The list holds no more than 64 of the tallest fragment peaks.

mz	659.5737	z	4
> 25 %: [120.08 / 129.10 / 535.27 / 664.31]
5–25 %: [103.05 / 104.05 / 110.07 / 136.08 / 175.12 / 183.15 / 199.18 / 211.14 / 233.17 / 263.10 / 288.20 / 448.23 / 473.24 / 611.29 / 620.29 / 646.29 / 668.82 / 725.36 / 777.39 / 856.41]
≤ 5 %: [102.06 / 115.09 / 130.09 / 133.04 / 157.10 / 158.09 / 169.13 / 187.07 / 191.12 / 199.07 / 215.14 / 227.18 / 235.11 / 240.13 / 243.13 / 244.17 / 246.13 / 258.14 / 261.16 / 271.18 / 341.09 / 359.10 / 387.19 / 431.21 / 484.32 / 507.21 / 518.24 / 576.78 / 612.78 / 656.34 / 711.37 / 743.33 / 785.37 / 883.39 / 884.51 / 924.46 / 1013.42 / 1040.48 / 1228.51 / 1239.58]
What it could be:
1) LLKETEDGHESPLFDFIESC(+57.02)LR - 99%
Modified residues: carbamidomethylation on C20 | Elemental formula: C116H179N29O39S | Intensity explained: 80% | Bond coverage: 13 of 21 | Species: Homo sapiens | Measured neutral mass: 2634.266 Da | Residues whose order the peaks leave open: K3-E4, T5-E10, F14-D15
Annotation: 102.06 -> E immonium; 110.07 -> H immonium; 120.08 -> F immonium; 133.04 -> C(cam) immonium; 158.09 -> y1-NH3; 169.13 -> b3-H2O++; 175.12 -> y1; 183.15 -> int(PL-CO); 199.18 -> a2; 211.14 -> int(PL); 215.14 -> int(IE-CO); 227.18 -> b2; 233.17 -> int(LF-CO); 235.11 -> int(FD-CO); 240.13 -> int(KE-H2O); 243.13 -> int(IE); 258.14 -> int(KE); 261.16 -> int(LF); 263.10 -> int(FD); 271.18 -> y2-NH3; 288.20 -> y2; 431.21 -> y3-NH3; 448.23 -> y3; 473.24 -> int(PLFD); 484.32 -> b4; 518.24 -> y4-NH3; 535.27 -> y4; 576.78 -> b10++; 611.29 -> b11-H2O++; 620.29 -> b11++; 646.29 -> y5-H2O; 664.31 -> y5; 668.82 -> b12++; 725.36 -> b13++; 777.39 -> y6; 856.41 -> b15++; 924.46 -> y7; 1239.58 -> b11

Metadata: Taxon: Homo sapiens. Sample details: strain: HCT116; material: cultured cells; extract: cytoplasmic fraction; treatment: untreated; method: shotgun LC-MS/MS, Q Exactive. Proteins were proteolysed with trypsin. The fragmentation method was HCD.